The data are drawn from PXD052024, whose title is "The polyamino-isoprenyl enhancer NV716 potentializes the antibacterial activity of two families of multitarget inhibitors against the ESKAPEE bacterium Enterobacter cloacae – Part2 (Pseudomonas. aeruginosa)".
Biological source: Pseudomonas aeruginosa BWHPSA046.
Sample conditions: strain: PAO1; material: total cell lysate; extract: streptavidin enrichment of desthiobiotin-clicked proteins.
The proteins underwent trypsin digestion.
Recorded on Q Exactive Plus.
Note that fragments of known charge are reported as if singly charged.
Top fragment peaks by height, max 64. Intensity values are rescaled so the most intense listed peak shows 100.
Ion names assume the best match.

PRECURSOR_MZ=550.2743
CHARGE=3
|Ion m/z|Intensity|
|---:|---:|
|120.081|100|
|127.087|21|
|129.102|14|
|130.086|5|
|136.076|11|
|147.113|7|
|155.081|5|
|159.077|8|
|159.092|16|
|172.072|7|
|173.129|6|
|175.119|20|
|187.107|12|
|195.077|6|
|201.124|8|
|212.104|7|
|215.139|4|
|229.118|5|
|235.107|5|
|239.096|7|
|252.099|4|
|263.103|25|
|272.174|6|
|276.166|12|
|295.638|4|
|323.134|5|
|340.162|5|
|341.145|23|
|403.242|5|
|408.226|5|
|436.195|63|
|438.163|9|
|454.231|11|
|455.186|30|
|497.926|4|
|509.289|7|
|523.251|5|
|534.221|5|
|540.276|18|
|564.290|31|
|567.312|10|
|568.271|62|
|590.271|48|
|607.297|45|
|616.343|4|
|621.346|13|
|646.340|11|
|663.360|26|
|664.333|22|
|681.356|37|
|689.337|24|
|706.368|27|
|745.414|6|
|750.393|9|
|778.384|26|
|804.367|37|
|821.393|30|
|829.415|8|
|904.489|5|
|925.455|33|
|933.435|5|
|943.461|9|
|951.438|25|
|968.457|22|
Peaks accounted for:
ion	m/z
imm. F	120.08
int. PG-CO	127.09
int. PG	155.08
y1	175.12
b2-NH3	195.08
int. DI-CO	201.12
b2	212.10
int. DI	229.12
int. FD-CO	235.11
b3-NH3	252.10
int. FD	263.10
y2	276.17
y4-NH3++	295.64
b4-NH3	323.13
b4	340.16
int. PGAD	341.15
y3	436.20
b5-NH3	438.16
int. PGADI	454.23
b5	455.19
a6	540.28
int. PGADII	567.31
b6	568.27
y4-NH3	590.27
y4	607.30
b7-NH3	664.33
b7	681.36
y5-NH3	689.34
y5	706.37
y6-NH3	804.37
y6	821.39
b9-H2O	925.46
b9	943.46
y7-NH3	951.44
y7	968.46
Proposed sequence: NPGADIIFDVK(+43.01)C(+57.02)TR
Certainty: 90%
Could also be: nothing close
Mods: carbamylation on K11 and carbamidomethylation on C12 | Elemental formula: C70H113N21O23S | Monoisotopic mass: 1647.8039 Da | Precursor mass error: -1.7 ppm | Explained intensity: 75% | Bonds covered: 11 of 13 | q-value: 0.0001 | Source protein: Phosphomannomutase/phosphoglucomutase (algC, P26276) | Protein's organism: Pseudomonas aeruginosa | Precursor neutral mass: 1647.801 Da | Residues the ladder does not order: N1-P2, G3-A4